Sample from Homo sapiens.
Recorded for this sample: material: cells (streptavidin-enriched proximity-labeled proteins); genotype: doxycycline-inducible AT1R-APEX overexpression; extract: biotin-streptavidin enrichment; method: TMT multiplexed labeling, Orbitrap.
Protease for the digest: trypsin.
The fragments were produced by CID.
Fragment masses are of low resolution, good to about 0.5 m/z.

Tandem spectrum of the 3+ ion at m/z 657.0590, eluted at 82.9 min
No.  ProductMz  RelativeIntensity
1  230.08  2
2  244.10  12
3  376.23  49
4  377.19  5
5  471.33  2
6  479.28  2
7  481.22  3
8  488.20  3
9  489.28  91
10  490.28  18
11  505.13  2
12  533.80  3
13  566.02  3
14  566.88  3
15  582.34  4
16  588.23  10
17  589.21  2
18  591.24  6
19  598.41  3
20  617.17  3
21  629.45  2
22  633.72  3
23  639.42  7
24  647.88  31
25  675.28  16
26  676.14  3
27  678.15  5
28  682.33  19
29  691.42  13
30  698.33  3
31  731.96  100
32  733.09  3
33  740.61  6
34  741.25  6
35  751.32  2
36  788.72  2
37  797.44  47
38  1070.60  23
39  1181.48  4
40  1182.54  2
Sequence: (tmt)-FSTISTLSDISVLK(tmt), near certain, 99%
PTMs: a TMT 6/10/11-plex tag on the N-terminus and a TMT 6/10/11-plex tag on K14
Formula: C84[13C]8H155N17[15N]2O27
Monoisotopic mass: 1968.1549 Da
Explained intensity: 79%
Cleavages seen: 7 of 13
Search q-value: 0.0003
From protein: Protein EFR3 homolog B (EFR3B, Q9Y2G0)
Residues: 491-504
Protein's organism: Homo sapiens
Order not fixed by the main ion series: F1-I4, S5-S8
Peak annotations:
376.23: y1
471.33: y2-H2O
481.22: b7-H2O++
489.28: y2
533.80: b8++
582.34: b9-H2O++
588.23: y3
589.21: y3 M+1
591.24: b9++
647.88: b10++
675.28: y4
676.14: y4 M+1
678.15: b4
682.33: b11-H2O++
691.42: b11++
731.96: b12-H2O++
797.44: b13++ or y13++
1181.48: b9
1182.54: b9 M+1